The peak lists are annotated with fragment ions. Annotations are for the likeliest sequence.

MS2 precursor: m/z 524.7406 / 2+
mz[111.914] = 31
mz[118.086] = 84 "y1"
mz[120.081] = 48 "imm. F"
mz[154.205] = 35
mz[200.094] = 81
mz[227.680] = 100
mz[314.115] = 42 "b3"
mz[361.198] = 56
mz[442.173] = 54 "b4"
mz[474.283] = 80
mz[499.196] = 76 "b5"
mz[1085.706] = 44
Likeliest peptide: C[Pyro-carbamidomethyl]GLQGFDGIV
Estimated confidence: 0.40
Precursor neutral mass: 1047.467 Da

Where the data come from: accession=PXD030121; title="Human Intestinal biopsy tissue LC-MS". The sample was sourced from Homo sapiens. Experimental condition: material: colon biopsy tissue; clinical group: severe ulcerative colitis; treatment: none (no infliximab history). Proteolysis: trypsin. Recorded with HCD fragmentation (instrument: Orbitrap Exploris 480).